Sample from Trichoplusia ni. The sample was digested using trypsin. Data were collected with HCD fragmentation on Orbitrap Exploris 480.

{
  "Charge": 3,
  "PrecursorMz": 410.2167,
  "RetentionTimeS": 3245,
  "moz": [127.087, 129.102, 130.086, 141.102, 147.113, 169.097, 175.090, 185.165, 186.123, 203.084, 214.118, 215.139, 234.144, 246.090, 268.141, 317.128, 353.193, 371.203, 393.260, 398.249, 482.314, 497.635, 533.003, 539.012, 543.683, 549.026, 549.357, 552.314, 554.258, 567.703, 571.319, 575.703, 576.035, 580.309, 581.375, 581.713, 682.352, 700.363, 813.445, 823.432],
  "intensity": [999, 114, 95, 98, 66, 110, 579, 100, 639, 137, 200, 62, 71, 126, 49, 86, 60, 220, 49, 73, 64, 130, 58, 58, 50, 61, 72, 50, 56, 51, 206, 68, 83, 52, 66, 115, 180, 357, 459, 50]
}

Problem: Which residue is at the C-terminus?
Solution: Lysine, symbol K.

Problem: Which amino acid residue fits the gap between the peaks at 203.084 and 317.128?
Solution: The gap amounts to 114.044; the matching residue is asparagine (N) at residue mass 114.043.

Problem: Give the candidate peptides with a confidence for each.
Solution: AMNVIESLHSK, probability 0.99

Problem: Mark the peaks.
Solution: 186.123 = int. NV-CO; 175.090 = a2; 813.445 = y7; 700.363 = y6; 371.203 = y3; 571.319 = y5; 214.118 = int. NV; 682.352 = y6-H2O; 203.084 = b2; 246.090 = int. MN; 129.102 = y1-H2O; 130.086 = y1-NH3; 317.128 = b3; 234.144 = y2; 147.113 = y1; 353.193 = y3-H2O

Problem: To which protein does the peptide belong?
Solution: T-complex protein 1 subunit epsilon (LOC113504153, A0A7E5WP28), residues 504 to 514.

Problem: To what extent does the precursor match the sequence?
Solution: The theoretical m/z is 410.2167, which gives an error of +0.1 ppm.